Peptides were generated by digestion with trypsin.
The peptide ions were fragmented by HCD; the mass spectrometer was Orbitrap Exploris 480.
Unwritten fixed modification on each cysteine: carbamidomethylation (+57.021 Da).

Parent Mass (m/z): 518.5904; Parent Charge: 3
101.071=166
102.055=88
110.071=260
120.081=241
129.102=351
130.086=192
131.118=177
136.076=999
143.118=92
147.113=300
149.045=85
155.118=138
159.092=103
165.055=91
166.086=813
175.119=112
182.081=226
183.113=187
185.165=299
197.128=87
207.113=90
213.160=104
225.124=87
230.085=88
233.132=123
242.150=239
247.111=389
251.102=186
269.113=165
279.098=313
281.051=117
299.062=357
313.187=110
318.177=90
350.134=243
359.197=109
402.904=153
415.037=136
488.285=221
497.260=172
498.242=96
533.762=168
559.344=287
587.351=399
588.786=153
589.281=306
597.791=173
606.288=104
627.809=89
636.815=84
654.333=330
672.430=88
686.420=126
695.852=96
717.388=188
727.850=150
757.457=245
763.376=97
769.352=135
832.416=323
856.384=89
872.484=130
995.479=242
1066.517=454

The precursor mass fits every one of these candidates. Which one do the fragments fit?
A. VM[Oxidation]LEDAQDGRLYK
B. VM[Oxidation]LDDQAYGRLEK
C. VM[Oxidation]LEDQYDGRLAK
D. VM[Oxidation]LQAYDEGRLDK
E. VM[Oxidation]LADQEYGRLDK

D = VM[Oxidation]LQAYDEGRLDK. Series b and y, matched ions: 5 for A, 5 for B, 5 for C, 12 for D and 5 for E.

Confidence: 99%
Annotated peaks:
- 136.076: immonium Y
- 1066.517: y9
- 247.111: b2
- 129.102: y1-18
- 654.333: y11^2+
- 832.416: y7
- 589.281: y10-17^2+
- 147.113: y1
- 350.134: internal AYD
- 995.479: y8
- 130.086: y1-17
- 717.388: y6
- 183.113: b2-64
- 597.791: y10^2+
- 497.260: p-64^3+
- 533.762: y9^2+
- 101.071: immonium Q
- 588.786: y10-18^2+
- 727.850: y12^2+
- 313.187: internal LQA
- 359.197: y6^2+
- 498.242: y8^2+
- 695.852: y12-64^2+
- 102.055: immonium E